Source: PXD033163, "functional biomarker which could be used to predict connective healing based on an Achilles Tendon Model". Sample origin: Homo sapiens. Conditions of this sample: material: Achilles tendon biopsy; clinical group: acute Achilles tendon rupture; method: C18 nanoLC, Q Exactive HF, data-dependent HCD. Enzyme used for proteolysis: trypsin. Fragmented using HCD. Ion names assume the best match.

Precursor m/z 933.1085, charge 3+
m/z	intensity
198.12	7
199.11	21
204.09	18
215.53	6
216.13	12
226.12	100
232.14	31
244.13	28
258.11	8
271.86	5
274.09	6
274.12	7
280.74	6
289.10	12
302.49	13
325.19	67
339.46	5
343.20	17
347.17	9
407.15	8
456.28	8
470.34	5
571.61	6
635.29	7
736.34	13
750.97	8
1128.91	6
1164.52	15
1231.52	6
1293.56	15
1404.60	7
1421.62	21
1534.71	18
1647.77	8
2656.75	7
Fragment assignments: 232.14 (y2), 347.17 (y3), 635.29 (y5), 736.34 (y6), 1164.52 (y10), 1293.56 (y11), 1421.62 (y12), 1534.71 (y13), 1647.77 (y14), 244.13 (b2), 343.20 (b3), 456.28 (b4), 1404.60 (y12-NH3), 226.12 (b2-H2O), 325.19 (b3-H2O), 216.13 (a2), 258.11 (int(QE)), 274.12 (int(LC(+57.02))), 289.10 (int(C(+57.02)Q)), 407.15 (int(ENY))
Assignment: (+57.02)-VSVLC(+57.02)QENYLIQEGEEITC(+57.02)KDGR
Est. probability: 75%
Also possible: none
Observed mass: 2796.304 Da